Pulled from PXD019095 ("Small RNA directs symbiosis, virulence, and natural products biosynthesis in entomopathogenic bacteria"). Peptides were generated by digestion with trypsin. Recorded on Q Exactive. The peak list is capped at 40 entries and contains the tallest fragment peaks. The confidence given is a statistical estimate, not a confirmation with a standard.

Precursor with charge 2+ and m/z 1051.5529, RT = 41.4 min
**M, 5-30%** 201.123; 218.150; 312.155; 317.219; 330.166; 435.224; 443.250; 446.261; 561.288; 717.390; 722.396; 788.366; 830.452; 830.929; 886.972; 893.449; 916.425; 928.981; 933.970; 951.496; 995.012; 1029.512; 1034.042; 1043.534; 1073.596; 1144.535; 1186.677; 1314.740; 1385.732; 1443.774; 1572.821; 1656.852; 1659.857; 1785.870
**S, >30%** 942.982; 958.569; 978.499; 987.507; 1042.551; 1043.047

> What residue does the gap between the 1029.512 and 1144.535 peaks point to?
Peak-to-peak difference 115.023; matches aspartate (D), residue mass 115.027.

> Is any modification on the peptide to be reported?
None to report.

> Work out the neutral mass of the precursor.
Taking the proton mass 1.00728 off the m/z and then multiplying by 2 gives 2101.091 Da.

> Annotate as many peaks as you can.
201.123 is b2, 218.150 is y2, 312.155 is b3-18, 317.219 is y3, 330.166 is b3, 443.250 is b4, 446.261 is y4, 561.288 is y5, 717.390 is y6, 722.396 is y12^2, 788.366 is b7, 886.972 is y15^2, 893.449 is b15^2, 916.425 is b8, 933.970 is b16-18^2, 942.982 is b16^2, 951.496 is y16^2, 958.569 is y8, 978.499 is b17^2, 995.012 is y17^2, 1029.512 is b9, 1042.551 is prec-18^2, 1043.047 is prec-17^2, 1043.534 is prec-17^2 13C, 1073.596 is y9, 1144.535 is b10, 1186.677 is y10, 1314.740 is y11, 1443.774 is y12, 1572.821 is y13, 1656.852 is b14, 1659.857 is y14

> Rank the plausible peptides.
ISELSEEQIDKLRDEVAK (confidence 0.99)

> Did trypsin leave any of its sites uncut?
2 missed: after K11 and R13.